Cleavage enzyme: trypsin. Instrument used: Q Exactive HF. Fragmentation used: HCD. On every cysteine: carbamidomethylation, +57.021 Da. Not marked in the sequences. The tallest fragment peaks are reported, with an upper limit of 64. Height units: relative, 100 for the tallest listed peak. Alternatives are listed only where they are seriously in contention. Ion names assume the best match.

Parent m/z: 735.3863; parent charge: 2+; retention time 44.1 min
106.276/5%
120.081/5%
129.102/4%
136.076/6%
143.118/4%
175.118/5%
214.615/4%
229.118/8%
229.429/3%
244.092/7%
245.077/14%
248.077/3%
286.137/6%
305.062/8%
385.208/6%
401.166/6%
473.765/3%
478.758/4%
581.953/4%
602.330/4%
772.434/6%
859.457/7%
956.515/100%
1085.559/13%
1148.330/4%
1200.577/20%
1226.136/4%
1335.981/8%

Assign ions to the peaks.
a2 (129.102) | y1 (175.118) | internal-ID (229.118) | internal-NE (244.092) | internal-DE (245.077) | internal-GID (286.137) | b4 (385.208) | y9^2 (478.758) | y5 (602.330) | y7 (772.434) | y8 (859.457) | y9 (956.515) | y10 (1085.559) | y11 (1200.577)

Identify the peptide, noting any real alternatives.
VGIDEPSAVNEIAR
Confidence in the match: 99%

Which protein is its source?
BTB domain transcription factor (SMACR_00291, A0A8S9A470), residues 122 to 135.